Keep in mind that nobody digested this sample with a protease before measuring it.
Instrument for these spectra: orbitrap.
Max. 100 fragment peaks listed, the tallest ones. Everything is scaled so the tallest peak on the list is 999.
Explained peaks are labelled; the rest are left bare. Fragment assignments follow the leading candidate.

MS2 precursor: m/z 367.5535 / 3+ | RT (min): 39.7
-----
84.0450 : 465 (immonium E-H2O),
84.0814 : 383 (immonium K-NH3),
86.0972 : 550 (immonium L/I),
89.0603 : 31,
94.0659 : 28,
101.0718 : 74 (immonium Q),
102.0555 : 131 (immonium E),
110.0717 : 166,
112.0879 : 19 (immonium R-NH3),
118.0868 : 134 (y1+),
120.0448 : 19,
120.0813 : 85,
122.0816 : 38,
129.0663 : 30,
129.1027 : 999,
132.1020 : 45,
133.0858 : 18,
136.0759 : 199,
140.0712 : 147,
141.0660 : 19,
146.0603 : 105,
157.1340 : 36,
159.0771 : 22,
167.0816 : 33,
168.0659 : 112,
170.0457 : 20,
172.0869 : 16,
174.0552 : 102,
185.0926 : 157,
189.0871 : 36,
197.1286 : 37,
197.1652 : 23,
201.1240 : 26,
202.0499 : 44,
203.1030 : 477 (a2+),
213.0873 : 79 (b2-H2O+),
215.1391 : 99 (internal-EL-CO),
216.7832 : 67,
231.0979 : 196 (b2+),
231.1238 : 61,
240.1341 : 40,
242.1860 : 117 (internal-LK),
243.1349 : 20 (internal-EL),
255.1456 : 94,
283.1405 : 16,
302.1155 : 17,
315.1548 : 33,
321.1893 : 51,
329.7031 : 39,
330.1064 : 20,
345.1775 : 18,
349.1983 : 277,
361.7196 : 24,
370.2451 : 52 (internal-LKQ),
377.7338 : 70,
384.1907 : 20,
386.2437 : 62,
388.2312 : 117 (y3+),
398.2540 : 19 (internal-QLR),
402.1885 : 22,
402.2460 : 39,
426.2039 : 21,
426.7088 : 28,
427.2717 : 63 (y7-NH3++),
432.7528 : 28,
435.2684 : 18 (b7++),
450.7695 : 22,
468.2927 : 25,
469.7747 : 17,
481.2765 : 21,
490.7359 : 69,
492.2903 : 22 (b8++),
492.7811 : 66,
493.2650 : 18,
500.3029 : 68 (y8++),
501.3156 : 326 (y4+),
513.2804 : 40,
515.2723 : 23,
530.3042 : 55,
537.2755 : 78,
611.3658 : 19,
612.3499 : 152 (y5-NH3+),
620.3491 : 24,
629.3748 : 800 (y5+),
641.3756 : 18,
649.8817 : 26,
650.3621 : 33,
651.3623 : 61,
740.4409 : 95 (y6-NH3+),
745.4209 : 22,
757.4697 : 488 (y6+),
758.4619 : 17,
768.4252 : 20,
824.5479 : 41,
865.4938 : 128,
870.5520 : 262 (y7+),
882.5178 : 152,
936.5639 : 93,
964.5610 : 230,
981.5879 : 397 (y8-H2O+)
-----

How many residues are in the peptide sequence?
Residue count: 9.

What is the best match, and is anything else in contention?
TELKQLRNV (secure)

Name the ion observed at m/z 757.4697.
That's y6+ at m/z 757.4697, in other words the last 6 residues (KQLRNV), charge 1+.